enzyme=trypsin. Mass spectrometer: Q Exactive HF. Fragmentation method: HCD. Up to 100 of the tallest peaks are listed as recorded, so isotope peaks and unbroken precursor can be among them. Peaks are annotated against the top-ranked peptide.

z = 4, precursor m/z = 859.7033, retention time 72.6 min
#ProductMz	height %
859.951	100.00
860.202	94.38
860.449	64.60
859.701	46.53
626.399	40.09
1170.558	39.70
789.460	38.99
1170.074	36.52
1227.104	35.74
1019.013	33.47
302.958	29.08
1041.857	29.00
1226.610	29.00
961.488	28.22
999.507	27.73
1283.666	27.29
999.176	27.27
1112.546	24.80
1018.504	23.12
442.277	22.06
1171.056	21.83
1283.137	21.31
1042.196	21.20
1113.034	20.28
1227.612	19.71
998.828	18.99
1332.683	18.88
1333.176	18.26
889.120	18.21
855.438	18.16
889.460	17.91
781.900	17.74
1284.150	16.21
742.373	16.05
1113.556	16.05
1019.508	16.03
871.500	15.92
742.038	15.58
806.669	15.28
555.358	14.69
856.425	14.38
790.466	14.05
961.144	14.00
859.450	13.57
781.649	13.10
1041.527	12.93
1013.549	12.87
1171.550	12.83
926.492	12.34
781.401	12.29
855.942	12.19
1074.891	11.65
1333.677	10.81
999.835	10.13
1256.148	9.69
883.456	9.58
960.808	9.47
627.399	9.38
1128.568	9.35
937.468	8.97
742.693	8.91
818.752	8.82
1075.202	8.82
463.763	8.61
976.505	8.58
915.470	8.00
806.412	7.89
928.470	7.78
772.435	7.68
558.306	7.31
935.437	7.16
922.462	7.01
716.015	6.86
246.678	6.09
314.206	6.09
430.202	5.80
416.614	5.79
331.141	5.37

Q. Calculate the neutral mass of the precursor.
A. Result 3434.784 Da; calc: (m/z − 1.00728) × 4.

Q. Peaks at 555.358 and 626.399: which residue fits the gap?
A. Gap of 71.041 observed, consistent with residue mass 71.037 for alanine (A).

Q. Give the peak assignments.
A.
y4 442.277
y5 +L 555.358
y6 +A 626.399
y7 +Y 789.460
y8^2+ +H 463.763
y9 +S 1013.549
y16^2+ 1018.504
y18^2+ +ST 1112.546
y18^3+ 742.038
y19^2+ +D 1170.074
y20^2+ +I 1226.610
y21^2+ +L 1283.137
y22^2+ +V 1332.683
y23^3+ +I 926.492
y24^3+ +C 960.808
y26^3+ +KN 1041.527
y26^4+ 781.401
b3 +TLV 314.206
b7 772.435
b8 +V 871.500
b23^3+ 937.468
b25^3+ +AL 998.828
y15-NH3^2+ 961.488
precursor-NH3^4+ 855.438
precursor^4+ 859.701
internal-NCI 331.141
y6 iso1 627.399
y18^3+ iso1 742.373
y26^4+ iso1 781.649
y26^4+ iso2 781.900
y7 iso1 790.466
precursor^4+ iso1 859.951
precursor^4+ iso2 860.202
precursor^4+ iso3 860.449
y24^3+ iso1 961.144
y16^2+ iso1 1019.013
y16^2+ iso2 1019.508
y26^3+ iso1 1041.857
y26^3+ iso2 1042.196
y20^2+ iso1 1227.104
y20^2+ iso2 1227.612
y22^2+ iso1 1333.176
y22^2+ iso2 1333.677

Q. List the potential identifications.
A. TLVKNCIVLIDSTPYRQWYESHYALPLGR
Posterior probability: 99%